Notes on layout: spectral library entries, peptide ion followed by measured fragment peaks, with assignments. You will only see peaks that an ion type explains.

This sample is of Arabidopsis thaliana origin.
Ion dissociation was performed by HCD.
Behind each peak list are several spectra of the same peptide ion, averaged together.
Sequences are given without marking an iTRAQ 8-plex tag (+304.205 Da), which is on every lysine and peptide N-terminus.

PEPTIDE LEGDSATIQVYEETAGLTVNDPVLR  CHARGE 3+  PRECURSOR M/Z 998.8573
484.3222   100 "y_4"
960.4877   37 "b_7-H2O"
978.4958   25 "b_7"
877.4511   23 "b_6"
719.3875   19 "b_4"
175.1180   17 "y_1"
136.0749   17 "Y immonium"
547.3344   14 "b_2"
806.4153   14 "b_5"
418.2897   13 "b_1"
467.2959   12 "y_4-NH3"
913.5178   11 "y_8"
1091.5625   10 "b_8"
197.1274   8 "int. PV"
1219.6517   8 "b_9"
1083.6188   8 "y_10"
1073.5825   7 "b_8-H2O"
812.4683   7 "y_7"
169.1333   6 "int. PV-CO"
713.3918   6 "y_6"
101.0703   5 "Q immonium"
Est. probability: 0.99